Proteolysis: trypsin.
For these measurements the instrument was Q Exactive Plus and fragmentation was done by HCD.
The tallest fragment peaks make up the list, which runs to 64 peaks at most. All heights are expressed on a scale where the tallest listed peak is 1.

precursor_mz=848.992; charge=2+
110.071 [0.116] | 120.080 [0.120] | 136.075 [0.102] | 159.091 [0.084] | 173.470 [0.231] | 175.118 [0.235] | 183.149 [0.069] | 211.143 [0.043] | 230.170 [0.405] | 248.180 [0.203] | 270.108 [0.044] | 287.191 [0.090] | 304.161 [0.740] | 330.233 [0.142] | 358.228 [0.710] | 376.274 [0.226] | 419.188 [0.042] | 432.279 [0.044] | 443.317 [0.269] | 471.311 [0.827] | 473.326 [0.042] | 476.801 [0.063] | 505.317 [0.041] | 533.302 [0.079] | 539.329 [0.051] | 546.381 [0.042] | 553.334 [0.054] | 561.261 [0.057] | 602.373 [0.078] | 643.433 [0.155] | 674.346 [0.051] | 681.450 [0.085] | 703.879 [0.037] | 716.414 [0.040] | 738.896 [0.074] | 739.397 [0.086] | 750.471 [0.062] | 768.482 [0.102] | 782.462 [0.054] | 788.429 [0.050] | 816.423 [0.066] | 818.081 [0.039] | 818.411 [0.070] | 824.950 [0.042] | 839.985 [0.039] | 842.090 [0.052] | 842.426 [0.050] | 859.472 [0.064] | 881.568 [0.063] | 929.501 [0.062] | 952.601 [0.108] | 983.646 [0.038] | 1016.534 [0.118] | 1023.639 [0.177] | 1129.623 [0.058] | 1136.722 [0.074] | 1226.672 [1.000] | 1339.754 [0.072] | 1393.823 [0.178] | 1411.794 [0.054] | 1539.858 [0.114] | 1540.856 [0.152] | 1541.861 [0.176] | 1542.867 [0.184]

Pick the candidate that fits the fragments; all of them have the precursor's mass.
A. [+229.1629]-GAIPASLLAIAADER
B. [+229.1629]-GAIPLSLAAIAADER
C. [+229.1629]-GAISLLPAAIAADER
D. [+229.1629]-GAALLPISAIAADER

The answer is B.

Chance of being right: 0.99
Peak annotations: y12 = 1226.672 | b3 = 471.311 | y2 = 304.161 | b2 = 358.228 | whole tag = 230.170 | a3 = 443.317 | y1 = 175.118 | b13 = 1393.823 | b9 = 1023.639 | a2 = 330.233 | y10 = 1016.534 | b8 = 952.601 | b6 = 768.482 | b1 = 287.191 | b5 = 681.450 | b10 = 1136.722 | y13 = 1339.754 | int. IP-CO = 183.149 | y8 = 816.423 | b7 = 881.568 | b6-H2O = 750.471 | y9 = 929.501 | y11 = 1129.623 | y5 = 561.261 | int. PLSLAA = 553.334 | y6 = 674.346 | int. IP = 211.143 | y3 = 419.188 | precursor-H2O^2 = 839.985